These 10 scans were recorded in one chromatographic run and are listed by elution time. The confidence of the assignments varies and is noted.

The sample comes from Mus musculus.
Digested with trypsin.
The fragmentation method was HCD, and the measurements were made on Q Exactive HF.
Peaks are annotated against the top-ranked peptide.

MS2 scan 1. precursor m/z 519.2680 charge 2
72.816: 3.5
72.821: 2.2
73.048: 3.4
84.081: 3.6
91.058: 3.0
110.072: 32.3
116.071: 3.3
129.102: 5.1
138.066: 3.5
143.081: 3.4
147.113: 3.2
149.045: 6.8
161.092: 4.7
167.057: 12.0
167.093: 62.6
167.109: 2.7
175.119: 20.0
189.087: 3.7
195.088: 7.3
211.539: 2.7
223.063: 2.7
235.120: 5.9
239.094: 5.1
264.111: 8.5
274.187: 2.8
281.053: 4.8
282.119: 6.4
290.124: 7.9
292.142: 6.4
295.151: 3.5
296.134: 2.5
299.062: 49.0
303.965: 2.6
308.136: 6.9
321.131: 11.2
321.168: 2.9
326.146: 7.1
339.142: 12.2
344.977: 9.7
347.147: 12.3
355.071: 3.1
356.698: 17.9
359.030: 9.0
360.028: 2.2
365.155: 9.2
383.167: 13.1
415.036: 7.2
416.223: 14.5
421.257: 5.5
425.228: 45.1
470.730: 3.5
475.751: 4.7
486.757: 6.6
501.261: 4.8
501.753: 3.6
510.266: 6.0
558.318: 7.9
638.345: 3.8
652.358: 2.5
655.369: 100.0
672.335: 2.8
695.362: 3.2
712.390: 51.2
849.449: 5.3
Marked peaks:
175.119: y1 +R
274.187: y2 +V
421.257: y3 +F
712.390: y5 +PH(+57.02)
356.698: y5^2
849.449: y6 +H
425.228: y6^2
475.751: y7^2 +T
189.087: b2 +ST
326.146: b3 +H
695.362: y5-NH3
308.136: b3-H2O
161.092: a2
510.266: precursor-H2O^2
110.072: imm. H
Interpretation: STHPH(+57.02)FVR
Match confidence: possible
Alternative assignments: STH(+57.02)PHFVR - unlikely
The fragments leave the site open.

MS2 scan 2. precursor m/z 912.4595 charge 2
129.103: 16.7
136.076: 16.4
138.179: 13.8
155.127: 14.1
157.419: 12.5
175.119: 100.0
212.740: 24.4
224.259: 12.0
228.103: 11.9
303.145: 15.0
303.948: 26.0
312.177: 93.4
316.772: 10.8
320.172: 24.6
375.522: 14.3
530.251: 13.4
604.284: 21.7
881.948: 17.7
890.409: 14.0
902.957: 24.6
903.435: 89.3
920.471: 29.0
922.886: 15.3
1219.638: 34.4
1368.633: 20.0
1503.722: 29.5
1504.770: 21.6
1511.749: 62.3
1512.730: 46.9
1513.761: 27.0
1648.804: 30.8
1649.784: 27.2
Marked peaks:
175.119: y1 +R
312.177: y2 +H
604.284: y4 +YE
903.435: y7 +GLE
1503.722: y13
320.172: b2 +YR
920.471: b8
1219.638: b11 +GLE
1511.749: b13 +YE
1648.804: b14 +H
303.145: b2-NH3
902.957: precursor-H2O^2
136.076: imm. Y
Interpretation: YRSTGLIEGLEYEHR with an M+1 precursor
Match confidence: probable
Formula: C80H123N23O26 | Cleavages seen: 5 of 14

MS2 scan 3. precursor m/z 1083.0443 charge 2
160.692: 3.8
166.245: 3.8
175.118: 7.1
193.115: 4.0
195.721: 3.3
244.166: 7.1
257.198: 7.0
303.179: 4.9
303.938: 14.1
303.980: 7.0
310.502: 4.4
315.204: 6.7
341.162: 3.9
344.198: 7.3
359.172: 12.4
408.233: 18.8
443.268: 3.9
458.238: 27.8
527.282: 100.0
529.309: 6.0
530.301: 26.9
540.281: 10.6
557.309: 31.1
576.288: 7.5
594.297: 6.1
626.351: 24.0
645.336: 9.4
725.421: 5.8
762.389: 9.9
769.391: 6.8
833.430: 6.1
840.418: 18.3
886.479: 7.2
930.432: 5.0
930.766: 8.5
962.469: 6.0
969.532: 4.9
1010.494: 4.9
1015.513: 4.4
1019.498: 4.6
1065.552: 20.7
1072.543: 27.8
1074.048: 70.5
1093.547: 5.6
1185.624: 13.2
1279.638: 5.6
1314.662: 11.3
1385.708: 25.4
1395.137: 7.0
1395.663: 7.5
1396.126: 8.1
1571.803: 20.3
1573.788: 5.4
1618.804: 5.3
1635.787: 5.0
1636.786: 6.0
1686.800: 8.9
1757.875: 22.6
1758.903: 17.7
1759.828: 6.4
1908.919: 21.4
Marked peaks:
175.118: y1 +R
303.179: y2 +Q
530.301: y4 +NL
645.336: y5 +D
886.479: y7 +QI
1015.513: y8 +E
1908.919: y17
257.198: b2 +KK
540.281: b10^2
1279.638: b12 +AE
1635.787: b15 +QID
1010.494: y18-NH3^2
1074.048: precursor-H2O^2
1636.786: b15 isotope
Interpretation: KKHADS(+27.99)AAELAEQIDNLQR
Match confidence: unlikely

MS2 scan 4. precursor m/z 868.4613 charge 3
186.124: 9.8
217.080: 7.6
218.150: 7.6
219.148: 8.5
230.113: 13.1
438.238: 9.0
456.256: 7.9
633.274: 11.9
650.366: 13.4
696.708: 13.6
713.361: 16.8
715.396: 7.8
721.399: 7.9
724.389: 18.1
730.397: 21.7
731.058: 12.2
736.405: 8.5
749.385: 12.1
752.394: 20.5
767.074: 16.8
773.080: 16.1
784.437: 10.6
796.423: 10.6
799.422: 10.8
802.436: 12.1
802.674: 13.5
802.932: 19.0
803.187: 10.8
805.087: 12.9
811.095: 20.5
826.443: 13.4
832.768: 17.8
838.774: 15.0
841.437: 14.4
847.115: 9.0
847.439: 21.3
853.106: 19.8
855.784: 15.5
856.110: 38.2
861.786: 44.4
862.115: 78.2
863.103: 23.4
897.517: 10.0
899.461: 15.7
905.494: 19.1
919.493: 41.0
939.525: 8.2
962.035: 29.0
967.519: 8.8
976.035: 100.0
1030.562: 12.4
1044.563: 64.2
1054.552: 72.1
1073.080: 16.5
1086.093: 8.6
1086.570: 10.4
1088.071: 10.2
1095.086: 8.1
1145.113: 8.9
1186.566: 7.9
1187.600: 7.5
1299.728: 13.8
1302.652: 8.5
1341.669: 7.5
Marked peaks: none
Interpretation: not identified

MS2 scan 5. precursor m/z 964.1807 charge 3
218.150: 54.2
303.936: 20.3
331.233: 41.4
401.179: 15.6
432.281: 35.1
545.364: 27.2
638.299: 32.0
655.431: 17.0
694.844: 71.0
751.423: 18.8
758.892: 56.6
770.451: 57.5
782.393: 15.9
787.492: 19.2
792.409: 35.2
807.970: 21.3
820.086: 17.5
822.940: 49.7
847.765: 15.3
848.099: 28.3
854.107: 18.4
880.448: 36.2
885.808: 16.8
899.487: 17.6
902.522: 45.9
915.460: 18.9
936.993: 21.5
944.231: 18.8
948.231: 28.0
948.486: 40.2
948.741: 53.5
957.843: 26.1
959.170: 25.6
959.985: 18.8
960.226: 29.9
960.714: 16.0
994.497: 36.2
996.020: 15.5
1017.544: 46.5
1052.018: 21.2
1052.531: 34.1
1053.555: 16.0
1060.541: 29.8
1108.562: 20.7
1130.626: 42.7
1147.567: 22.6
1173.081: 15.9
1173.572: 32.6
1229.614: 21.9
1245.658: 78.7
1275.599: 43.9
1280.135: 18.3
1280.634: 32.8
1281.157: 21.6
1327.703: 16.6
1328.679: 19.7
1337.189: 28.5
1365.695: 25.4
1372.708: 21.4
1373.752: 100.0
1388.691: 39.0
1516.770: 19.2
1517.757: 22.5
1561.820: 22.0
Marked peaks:
218.150: y2 +AK
331.233: y3 +L
432.281: y4 +T
545.364: y5 +L
1388.691: b13
694.844: b13^2
1173.572: b22^2
1280.634: b24^2 +LT
1337.189: b25^2 +L
1372.708: b26^2 +A
1328.679: b25-NH3^2
Interpretation: KLGESC(+57.02)IFAPAN(+0.98)VTSEKEIQAALTLAK
Match confidence: unlikely

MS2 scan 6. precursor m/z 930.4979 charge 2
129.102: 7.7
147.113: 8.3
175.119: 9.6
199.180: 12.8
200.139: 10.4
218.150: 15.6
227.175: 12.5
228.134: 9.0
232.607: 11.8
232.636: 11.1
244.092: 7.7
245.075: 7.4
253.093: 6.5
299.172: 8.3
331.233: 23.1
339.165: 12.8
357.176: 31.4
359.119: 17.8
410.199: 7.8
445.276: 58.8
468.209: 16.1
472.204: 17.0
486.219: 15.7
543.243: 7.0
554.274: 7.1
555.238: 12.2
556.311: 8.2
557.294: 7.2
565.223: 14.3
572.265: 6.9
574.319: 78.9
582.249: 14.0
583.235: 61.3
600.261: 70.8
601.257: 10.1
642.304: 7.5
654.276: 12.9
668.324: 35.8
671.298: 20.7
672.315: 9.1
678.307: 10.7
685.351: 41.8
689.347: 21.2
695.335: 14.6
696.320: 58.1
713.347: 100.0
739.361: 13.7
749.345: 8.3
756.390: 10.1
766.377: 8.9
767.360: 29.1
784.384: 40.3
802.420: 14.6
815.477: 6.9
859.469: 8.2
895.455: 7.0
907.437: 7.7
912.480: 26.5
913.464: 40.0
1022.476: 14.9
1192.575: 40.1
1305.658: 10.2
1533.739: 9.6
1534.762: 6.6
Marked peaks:
175.119: y1 +R
907.437: y7
1022.476: y8 +D
1192.575: y10 +GI
1305.658: y11 +L
1533.739: y13 +NN
227.175: b2 +II
689.347: y5-H2O
199.180: a2
Interpretation: IIVNNLGIDEASWMKR with an M+1 precursor
Match confidence: likely

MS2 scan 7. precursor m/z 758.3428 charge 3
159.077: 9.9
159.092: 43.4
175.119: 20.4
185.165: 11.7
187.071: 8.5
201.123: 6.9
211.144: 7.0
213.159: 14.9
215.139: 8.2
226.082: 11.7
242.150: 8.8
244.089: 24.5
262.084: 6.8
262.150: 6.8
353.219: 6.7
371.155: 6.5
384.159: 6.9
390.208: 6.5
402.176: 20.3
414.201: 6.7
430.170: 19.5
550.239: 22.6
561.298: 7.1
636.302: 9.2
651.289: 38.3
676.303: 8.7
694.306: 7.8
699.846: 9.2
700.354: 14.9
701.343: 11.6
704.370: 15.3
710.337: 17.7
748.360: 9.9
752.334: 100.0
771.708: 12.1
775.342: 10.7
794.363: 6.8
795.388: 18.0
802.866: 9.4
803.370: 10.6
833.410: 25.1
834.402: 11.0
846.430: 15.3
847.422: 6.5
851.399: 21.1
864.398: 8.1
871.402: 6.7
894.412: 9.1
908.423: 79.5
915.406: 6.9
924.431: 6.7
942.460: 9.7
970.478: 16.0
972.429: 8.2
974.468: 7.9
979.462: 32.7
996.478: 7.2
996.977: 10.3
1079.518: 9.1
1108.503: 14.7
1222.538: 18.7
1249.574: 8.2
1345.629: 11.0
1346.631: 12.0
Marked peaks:
175.119: y1 +R
390.208: y3 +NT
550.239: y4 +C(+57.02)
651.289: y5 +T
752.334: y6 +T
851.399: y7 +V
908.423: y8 +G
979.462: y9 +A
1108.503: y10 +E
1222.538: y11 +N
187.071: b2 +DA
244.089: b3 +G
430.170: b4 +W
226.082: b3-H2O
775.342: b7-H2O
159.077: a2
402.176: a4
201.123: internal-TV
262.084: internal-TC(+57.02)
159.092: imm. W
Interpretation: DAGWYTVSAVNEAGVTTC(+57.02)NTR with an M+1 precursor
Match confidence: unlikely
Alternative assignments: DAGWYTVSAVN(+0.98)EAGVTTC(+57.02)NTR - unlikely
A deamidated peptide is hard to tell from a heavier isotope of the unmodified one.

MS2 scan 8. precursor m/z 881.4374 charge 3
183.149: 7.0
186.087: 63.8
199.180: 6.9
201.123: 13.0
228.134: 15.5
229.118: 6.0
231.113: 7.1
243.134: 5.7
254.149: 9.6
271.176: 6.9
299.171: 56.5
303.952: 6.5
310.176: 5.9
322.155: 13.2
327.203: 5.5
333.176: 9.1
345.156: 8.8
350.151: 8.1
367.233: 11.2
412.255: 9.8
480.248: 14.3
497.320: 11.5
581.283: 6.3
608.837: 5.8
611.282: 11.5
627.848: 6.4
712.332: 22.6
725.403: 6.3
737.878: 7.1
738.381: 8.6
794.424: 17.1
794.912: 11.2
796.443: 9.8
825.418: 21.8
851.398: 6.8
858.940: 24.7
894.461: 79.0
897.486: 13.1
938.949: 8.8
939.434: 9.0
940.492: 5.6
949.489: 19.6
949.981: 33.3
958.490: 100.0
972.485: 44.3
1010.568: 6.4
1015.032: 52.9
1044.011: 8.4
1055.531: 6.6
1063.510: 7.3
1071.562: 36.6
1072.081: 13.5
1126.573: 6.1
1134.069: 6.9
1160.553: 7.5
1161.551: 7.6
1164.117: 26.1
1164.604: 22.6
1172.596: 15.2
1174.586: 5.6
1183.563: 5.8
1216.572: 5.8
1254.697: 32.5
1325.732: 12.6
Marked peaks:
299.171: y5^2
725.403: y6 +Q
796.443: y7 +A
897.486: y8 +T
1010.568: y9 +L
1254.697: y11 +PF
627.848: y11^2
1325.732: y12 +A
350.151: b2 +WY
271.176: y2-NH3
949.489: y17-NH3^2
322.155: a2
Interpretation: WYFEVM(+15.99)VDEVAPFLTAQATHLR with an M+3 precursor
Match confidence: probable
Formula: C123H179N29O34S | Cleavages seen: 8 of 21

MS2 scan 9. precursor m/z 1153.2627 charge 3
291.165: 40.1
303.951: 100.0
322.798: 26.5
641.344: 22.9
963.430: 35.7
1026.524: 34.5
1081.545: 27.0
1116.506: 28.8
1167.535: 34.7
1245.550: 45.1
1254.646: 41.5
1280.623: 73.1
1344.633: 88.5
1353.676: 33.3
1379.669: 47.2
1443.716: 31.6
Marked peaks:
291.165: y3 +SGK
1167.535: y10
1280.623: y11 +L
1379.669: y12 +V
1026.524: b10
1254.646: b12 +ID
1353.676: b13 +V
Interpretation: VDGDIRDAAIIDVTSSFTSLVLDNVNRYDSGK with an M+2 precursor
Match confidence: possible

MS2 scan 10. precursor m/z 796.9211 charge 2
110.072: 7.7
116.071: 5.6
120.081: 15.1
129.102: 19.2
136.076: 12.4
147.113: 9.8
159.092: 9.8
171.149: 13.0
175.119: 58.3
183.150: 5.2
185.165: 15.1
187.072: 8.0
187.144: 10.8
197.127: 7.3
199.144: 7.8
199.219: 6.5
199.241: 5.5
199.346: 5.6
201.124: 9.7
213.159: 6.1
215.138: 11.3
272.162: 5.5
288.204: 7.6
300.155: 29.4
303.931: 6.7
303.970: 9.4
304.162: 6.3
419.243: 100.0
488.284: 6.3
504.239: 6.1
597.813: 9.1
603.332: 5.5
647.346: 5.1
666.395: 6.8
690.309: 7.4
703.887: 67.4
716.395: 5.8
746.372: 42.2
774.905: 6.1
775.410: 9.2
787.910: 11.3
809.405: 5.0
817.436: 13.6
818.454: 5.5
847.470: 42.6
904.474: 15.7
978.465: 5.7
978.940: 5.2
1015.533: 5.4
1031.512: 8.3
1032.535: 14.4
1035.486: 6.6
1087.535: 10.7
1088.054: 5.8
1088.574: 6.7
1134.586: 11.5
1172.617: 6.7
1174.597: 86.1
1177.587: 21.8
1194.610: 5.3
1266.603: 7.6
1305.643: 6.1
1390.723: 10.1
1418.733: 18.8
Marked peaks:
175.119: y1 +R
288.204: y2 +L
419.243: y3 +M
647.346: y5 +LD
847.470: y7 +TV
1194.610: y10 +PLD(+21.98)
597.813: y10^2
703.887: y12^2 +LV
187.072: b2 +GE
300.155: b3 +L
746.372: b7
1174.597: b11
1305.643: b12 +M
1418.733: b13 +L
1177.587: y10-NH3
272.162: a3
1390.723: a13
787.910: precursor-H2O^2
185.165: internal-LV-CO
197.127: internal-VP
201.124: internal-TV
213.159: internal-LV
Interpretation: GELVPLDTVLDMLR, carrying a sodium ion in place of a proton (+21.982 Da) at an undetermined site
Match confidence: probable